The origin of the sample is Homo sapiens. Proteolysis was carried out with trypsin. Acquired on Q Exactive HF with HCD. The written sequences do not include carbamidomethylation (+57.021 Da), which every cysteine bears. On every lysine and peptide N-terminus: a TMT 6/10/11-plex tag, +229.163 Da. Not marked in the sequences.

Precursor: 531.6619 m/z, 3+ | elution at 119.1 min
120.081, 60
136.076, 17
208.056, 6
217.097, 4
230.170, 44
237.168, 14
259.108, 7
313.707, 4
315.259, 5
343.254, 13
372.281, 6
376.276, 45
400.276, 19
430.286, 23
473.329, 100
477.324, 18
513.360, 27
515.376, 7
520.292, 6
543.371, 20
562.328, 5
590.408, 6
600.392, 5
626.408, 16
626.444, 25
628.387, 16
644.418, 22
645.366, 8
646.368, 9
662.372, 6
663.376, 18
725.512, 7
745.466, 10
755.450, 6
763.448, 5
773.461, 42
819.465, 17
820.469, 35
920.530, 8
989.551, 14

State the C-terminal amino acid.
Lysine (K)

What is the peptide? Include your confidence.
  LSLTEFSLPK	very strong

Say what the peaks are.
473.33	y2
120.08	F immonium
376.28	y1
230.17	intact tag
773.46	b5
430.29	b2
644.42	b4
543.37	b3
626.41	b4-H2O
237.17	y2(2+)
989.55	b7-H2O
343.25	b1
745.47	a5
920.53	b6
515.38	a3
755.45	b5-H2O
315.26	a1

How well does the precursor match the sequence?
The expected m/z is 531.6603, making the error +3.0 ppm.

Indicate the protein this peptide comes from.
Neurofibromin (NF1, P21359), residues 2151 to 2160.

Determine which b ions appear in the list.
b1, b2, b3, b4, b5 and b6.

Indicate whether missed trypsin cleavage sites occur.
Missed cleavages: none.